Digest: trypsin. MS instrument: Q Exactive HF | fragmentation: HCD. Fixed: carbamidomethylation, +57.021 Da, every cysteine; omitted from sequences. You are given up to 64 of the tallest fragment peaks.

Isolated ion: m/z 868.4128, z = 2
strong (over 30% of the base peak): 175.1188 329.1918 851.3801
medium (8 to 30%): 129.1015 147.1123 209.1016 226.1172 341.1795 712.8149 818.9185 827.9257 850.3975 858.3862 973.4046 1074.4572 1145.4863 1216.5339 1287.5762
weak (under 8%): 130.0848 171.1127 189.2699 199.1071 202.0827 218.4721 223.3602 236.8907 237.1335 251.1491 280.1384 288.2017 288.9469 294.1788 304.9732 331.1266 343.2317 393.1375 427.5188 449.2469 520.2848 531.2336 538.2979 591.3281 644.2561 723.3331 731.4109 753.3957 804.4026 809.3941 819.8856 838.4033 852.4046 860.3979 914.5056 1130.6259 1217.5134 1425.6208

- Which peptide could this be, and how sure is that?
  1) TPIHAAATN(deam)GHSECLR | 99%

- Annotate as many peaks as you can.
  171.1127 a2
175.1188 y1
199.1071 b2
280.1384 int. HAA
288.2017 y2
294.1788 b3-H2O
449.2469 b4
520.2848 b5
591.3281 b6
712.8149 y13^2
858.3862 y7
973.4046 y8
1074.4572 y9
1145.4863 y10
1216.5339 y11
1287.5762 y12